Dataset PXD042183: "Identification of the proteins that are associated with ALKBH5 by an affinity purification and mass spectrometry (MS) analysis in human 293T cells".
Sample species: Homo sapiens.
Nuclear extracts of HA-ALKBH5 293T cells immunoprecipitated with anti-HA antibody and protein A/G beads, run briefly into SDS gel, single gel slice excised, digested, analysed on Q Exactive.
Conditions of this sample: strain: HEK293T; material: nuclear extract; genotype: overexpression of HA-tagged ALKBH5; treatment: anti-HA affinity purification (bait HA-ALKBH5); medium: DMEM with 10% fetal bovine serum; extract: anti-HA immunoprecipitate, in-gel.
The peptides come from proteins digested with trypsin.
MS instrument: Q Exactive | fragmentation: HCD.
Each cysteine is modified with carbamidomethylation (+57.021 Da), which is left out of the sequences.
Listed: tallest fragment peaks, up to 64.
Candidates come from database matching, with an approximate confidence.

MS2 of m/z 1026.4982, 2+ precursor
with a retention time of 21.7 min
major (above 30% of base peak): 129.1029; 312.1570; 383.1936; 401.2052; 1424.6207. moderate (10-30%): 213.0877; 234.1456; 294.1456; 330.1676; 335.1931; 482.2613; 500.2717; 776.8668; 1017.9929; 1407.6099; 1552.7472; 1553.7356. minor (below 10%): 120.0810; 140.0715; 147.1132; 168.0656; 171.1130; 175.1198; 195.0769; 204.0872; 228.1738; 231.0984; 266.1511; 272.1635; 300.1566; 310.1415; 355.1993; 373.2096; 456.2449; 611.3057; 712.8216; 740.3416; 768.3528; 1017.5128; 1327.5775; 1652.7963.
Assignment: ETVAVKPTENNEEEFTSK
Estimated confidence: 99%
Modifications: none | Chemical formula: C87H138N22O35 | Calculated mass: 2050.9695 Da | Error: +6.0 ppm | Share of listed intensity explained: 84% | Cleavages seen: 12 of 17 | Source protein: Eukaryotic translation initiation factor 5B (EIF5B, O60841) | Residues: 77-94 | Organism: Homo sapiens | Residues whose order the peaks leave open: E1-T2, T8-E12
Labelled peaks: 147.1132 (y1) | 234.1456 (y2) | 335.1931 (y3) | 482.2613 (y4) | 611.3057 (y5) | 740.3416 (y6) | 1327.5775 (y11) | 1424.6207 (y12) | 712.8216 (y12^2+) | 776.8668 (y13^2+) | 231.0984 (b2) | 330.1676 (b3) | 401.2052 (b4) | 500.2717 (b5) | 129.1029 (y1-H2O) | 1407.6099 (y12-NH3) | 768.3528 (y13-NH3^2+) | 213.0877 (b2-H2O) | 312.1570 (b3-H2O) | 383.1936 (b4-H2O) | 373.2096 (a4) | 1017.9929 (parent-NH3^2+) | 171.1130 (int. VA) | 228.1738 (int. VK) | 272.1635 (int. TVA) | 456.2449 (int. KPTE) | 120.0810 (F immonium)